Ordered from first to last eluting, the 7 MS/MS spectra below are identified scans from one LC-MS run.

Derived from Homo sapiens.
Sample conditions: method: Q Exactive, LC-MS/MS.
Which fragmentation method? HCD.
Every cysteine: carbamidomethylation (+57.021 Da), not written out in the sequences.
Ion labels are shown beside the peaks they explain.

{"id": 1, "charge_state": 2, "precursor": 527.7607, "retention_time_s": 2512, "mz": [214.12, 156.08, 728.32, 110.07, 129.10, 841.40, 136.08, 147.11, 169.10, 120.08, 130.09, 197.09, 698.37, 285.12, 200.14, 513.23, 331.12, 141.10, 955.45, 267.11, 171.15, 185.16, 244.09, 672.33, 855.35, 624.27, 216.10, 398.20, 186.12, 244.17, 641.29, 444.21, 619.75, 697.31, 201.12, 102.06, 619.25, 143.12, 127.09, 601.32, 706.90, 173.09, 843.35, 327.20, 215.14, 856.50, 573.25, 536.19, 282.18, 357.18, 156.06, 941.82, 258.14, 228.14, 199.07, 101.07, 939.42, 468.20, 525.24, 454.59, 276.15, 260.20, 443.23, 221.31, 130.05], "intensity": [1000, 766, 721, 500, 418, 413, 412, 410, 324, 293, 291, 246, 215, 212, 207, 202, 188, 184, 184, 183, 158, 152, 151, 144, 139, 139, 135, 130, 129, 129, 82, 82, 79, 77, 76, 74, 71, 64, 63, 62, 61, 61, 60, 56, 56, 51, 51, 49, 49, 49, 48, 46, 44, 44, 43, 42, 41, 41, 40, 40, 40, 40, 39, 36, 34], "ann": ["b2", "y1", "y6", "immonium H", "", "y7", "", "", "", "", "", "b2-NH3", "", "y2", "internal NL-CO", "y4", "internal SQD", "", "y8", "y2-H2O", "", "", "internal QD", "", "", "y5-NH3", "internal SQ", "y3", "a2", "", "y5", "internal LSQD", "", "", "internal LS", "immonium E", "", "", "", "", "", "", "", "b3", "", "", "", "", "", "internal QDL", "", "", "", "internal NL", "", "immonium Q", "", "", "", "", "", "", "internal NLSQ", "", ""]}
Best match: VNLSQDLEH - confident
Backbone bonds with an ion: 8 of 8 | Taxon: Homo sapiens

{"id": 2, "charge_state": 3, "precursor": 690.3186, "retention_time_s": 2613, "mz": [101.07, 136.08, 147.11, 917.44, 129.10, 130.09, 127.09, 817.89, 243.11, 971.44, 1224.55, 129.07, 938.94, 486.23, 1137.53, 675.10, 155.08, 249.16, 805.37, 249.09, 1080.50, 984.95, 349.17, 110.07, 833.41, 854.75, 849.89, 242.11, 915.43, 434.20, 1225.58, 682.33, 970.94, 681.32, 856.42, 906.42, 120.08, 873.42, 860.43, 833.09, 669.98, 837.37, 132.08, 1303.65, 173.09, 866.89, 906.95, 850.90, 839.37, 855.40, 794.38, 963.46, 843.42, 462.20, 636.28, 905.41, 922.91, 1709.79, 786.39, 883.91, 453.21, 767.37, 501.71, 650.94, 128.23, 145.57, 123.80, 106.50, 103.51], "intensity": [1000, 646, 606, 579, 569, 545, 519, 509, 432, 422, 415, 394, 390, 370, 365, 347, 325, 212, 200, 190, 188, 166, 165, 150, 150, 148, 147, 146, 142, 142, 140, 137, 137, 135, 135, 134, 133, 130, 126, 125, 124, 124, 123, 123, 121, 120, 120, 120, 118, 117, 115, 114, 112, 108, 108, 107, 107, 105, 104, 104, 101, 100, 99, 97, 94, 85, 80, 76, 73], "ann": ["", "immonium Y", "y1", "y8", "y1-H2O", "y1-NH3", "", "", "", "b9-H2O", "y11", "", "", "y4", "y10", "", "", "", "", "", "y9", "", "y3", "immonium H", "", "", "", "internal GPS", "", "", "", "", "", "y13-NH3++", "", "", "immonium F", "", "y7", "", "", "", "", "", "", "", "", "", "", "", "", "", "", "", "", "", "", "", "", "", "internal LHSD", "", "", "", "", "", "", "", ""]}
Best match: [+42.0106]-CTMKKGPSGYGFNLHSDK - probable
Backbone bonds with an ion: 8 of 17 | Taxon: Homo sapiens

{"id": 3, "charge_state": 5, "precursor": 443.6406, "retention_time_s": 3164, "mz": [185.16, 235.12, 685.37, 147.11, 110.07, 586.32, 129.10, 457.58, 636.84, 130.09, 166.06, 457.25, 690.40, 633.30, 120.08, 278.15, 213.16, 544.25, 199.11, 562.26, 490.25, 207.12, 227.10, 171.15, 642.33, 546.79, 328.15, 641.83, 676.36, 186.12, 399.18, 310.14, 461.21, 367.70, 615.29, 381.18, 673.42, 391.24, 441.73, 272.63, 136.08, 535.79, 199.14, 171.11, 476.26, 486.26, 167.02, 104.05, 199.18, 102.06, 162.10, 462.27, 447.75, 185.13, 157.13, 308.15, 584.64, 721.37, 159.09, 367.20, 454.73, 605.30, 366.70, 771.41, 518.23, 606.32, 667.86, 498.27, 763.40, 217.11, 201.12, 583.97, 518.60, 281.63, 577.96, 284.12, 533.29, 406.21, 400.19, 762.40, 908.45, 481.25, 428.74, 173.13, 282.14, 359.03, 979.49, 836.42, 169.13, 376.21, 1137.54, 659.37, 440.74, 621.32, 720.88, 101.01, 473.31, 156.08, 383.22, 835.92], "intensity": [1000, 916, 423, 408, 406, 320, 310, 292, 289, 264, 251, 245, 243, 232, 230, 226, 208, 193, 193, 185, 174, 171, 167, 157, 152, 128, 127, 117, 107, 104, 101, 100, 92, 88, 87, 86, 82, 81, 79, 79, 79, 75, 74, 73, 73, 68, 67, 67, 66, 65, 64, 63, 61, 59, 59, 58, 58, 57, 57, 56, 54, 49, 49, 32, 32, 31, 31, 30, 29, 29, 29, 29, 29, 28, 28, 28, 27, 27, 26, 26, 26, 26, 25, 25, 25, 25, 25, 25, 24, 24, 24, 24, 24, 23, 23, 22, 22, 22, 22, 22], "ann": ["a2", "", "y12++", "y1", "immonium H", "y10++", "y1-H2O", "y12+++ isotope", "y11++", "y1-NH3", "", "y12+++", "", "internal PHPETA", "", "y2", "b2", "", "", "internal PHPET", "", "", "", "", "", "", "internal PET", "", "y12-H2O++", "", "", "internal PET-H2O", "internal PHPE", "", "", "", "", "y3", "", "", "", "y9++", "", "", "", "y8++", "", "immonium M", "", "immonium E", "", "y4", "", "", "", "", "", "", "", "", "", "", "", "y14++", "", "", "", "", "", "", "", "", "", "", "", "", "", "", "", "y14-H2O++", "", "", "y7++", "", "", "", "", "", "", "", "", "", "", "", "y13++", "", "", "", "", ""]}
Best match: LVPHPETAPTTVDRTHALMK - confident
Backbone bonds with an ion: 13 of 19 | Taxon: Homo sapiens

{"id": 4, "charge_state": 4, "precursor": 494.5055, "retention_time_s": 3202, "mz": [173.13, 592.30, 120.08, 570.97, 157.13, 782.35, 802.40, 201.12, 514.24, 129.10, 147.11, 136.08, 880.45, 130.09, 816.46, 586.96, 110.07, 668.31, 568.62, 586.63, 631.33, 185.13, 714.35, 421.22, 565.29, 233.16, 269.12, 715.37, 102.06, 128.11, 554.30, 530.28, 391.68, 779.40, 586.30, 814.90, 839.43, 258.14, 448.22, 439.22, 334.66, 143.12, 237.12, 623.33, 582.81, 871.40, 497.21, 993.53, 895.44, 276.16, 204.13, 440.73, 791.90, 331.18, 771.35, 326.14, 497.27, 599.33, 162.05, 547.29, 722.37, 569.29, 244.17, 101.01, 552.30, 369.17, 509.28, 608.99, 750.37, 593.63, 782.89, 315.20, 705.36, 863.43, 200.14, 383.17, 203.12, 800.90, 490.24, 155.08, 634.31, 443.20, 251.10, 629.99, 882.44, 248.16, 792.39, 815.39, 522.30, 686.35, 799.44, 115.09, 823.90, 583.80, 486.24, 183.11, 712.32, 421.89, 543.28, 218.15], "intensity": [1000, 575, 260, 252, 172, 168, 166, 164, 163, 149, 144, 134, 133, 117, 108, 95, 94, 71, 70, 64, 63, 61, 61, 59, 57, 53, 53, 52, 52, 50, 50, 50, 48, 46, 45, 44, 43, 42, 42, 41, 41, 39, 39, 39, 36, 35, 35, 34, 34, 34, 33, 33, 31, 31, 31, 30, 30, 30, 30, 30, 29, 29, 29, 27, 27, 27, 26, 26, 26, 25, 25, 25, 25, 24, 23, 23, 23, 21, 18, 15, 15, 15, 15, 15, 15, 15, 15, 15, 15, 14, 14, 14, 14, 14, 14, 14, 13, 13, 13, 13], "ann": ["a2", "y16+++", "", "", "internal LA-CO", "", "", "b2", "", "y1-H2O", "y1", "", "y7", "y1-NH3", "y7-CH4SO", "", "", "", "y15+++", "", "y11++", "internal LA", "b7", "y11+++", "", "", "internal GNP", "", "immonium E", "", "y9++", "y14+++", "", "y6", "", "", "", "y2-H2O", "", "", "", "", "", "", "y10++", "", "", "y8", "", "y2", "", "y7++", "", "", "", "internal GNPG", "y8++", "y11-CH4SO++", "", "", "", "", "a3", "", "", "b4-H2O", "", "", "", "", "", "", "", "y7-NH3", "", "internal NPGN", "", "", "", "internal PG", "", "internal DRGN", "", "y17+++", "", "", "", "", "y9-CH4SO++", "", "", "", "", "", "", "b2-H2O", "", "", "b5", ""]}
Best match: SLADRGNPGNITSRLM[+15.9949]EK - confident
Backbone bonds with an ion: 13 of 17 | Taxon: Homo sapiens

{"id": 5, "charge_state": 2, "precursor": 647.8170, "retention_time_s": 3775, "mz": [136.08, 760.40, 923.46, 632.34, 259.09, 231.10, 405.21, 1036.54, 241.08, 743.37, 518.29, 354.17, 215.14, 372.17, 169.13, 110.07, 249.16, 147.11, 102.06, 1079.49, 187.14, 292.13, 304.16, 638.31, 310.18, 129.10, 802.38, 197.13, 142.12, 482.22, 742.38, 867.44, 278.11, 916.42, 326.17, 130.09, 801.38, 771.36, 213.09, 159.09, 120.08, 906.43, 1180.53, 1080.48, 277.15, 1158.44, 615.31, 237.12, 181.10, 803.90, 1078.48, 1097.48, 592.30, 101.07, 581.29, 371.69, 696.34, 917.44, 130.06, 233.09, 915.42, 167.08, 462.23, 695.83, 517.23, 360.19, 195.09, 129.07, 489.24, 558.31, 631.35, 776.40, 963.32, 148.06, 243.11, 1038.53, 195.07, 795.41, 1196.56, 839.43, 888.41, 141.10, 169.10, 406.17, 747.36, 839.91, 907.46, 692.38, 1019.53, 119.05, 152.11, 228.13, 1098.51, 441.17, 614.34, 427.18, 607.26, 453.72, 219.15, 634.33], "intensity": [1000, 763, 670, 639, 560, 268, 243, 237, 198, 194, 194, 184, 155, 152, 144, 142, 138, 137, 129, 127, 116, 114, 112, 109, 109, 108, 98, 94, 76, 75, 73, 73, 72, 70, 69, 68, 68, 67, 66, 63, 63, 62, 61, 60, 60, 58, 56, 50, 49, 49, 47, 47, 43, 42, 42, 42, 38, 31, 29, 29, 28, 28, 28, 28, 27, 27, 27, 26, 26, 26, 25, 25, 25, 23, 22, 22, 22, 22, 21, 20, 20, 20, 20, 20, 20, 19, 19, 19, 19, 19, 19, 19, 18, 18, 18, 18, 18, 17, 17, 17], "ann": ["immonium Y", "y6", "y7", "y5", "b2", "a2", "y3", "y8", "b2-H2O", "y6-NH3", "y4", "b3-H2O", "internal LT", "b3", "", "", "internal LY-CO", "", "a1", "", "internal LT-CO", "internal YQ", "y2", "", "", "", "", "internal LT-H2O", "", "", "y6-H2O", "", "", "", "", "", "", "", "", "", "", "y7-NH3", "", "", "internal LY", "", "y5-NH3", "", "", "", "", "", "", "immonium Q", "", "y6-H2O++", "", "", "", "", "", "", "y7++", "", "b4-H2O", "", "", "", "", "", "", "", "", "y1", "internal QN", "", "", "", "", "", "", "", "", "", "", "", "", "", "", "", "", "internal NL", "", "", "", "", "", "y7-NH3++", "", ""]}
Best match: EELYQNLTRE - confident
Backbone bonds with an ion: 8 of 9 | Taxon: Homo sapiens

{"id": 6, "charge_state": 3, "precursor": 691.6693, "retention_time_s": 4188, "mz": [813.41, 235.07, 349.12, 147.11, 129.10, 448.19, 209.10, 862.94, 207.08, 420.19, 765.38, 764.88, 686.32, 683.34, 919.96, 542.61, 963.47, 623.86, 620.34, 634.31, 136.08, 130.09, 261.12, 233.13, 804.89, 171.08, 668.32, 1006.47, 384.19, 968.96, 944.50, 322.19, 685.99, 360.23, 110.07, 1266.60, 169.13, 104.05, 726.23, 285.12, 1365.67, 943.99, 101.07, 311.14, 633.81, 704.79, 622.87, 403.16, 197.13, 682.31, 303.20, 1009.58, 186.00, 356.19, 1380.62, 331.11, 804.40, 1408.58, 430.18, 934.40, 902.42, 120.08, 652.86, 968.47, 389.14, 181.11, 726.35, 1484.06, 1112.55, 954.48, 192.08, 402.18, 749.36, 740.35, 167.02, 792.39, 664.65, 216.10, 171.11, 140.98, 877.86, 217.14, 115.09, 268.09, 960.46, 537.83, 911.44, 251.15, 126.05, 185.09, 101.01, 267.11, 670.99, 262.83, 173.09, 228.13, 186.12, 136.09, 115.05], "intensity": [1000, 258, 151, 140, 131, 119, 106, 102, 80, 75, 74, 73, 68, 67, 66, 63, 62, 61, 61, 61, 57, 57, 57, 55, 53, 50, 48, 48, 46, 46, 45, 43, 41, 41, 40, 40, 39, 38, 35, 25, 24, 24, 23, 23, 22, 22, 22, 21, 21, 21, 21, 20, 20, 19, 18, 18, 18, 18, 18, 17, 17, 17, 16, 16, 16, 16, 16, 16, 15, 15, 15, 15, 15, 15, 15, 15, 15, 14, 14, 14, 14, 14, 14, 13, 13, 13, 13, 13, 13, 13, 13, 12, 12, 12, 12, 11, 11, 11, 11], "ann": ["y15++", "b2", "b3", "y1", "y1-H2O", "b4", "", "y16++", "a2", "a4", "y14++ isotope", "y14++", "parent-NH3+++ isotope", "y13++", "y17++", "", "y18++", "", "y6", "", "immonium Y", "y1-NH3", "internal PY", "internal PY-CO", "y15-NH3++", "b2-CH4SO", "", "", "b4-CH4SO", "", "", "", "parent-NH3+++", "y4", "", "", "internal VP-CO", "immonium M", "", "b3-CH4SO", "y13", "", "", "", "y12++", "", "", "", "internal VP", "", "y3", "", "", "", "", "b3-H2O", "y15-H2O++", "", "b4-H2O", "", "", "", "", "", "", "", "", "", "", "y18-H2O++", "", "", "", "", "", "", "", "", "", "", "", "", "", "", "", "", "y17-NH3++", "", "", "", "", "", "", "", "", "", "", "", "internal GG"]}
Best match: M[+15.9949]SNVPYVMNRGSTPYGGVK - confident
Backbone bonds with an ion: 11 of 18 | Taxon: Homo sapiens

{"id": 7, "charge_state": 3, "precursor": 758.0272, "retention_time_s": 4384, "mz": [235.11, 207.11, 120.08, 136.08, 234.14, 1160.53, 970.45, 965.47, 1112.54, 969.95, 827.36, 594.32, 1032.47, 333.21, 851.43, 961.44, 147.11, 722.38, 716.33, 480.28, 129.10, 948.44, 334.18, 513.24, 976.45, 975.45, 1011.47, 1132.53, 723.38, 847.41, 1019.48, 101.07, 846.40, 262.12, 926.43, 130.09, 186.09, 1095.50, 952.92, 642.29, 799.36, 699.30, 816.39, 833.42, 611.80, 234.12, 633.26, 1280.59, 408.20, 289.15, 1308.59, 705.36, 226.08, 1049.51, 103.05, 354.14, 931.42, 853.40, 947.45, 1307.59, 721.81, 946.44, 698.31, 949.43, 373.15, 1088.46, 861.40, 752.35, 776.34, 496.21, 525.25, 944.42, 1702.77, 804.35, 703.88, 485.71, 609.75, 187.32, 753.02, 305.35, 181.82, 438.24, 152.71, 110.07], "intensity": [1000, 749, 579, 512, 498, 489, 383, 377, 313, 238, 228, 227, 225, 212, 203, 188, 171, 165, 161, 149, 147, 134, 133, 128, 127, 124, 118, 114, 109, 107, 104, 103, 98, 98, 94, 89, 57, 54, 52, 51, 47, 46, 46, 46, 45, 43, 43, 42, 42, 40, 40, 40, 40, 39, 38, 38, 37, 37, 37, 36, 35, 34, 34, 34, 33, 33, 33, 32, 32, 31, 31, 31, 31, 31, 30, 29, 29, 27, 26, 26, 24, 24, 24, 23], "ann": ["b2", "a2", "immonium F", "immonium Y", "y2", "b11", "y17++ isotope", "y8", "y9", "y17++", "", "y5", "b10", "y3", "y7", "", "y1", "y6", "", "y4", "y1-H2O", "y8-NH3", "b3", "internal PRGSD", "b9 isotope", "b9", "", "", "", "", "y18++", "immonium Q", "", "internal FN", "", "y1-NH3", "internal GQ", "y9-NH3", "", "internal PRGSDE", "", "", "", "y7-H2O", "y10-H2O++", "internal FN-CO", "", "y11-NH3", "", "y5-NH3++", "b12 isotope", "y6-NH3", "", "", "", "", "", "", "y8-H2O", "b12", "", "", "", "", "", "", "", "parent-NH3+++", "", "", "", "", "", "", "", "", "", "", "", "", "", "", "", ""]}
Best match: AYVPRGSDEGQFNEQNFVSK - confident
Backbone bonds with an ion: 13 of 19 | Taxon: Homo sapiens